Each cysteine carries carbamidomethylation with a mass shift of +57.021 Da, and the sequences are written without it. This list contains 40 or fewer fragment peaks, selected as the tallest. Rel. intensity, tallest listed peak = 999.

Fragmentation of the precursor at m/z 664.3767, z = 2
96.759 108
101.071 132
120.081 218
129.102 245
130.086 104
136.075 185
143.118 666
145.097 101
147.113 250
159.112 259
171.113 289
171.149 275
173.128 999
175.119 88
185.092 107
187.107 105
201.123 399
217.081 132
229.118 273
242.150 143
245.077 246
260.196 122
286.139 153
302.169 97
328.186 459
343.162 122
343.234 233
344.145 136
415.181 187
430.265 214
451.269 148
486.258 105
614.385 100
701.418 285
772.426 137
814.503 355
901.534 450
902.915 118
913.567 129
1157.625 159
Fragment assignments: y(1) at 147.113, y(3) at 343.234, y(4) at 430.265, y(6) at 614.385, y(7) at 701.418, y(8) at 814.503, y(9) at 913.567, y(11) at 1157.625, b(2) at 171.113, b(3) at 286.139, b(4) at 415.181, y(1)-H2O at 129.102, y(1)-NH3 at 130.086, a(2) at 143.118, internal VDE at 344.145
Proposed peptide: AVDEVLSALSPVK, confident
PTMs: none
Chemical formula: C59H102N14O20
Calculated monoisotopic mass: 1326.7395 Da
Mass error: -0.5 ppm
Cleavages seen: 9 of 12
Source protein: Nucleolar protein 11 (TRIADDRAFT_53635, B3RPR4)
Neutral mass: 1326.739 Da
Order not fixed by the main ion series: A1-V2, A8-L9, P11-V12

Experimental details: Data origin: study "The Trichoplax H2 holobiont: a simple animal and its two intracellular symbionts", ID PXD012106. The specimen is from Trichoplax sp. H2. Digested with trypsin. Note that the data were acquired on Q Exactive with HCD fragmentation.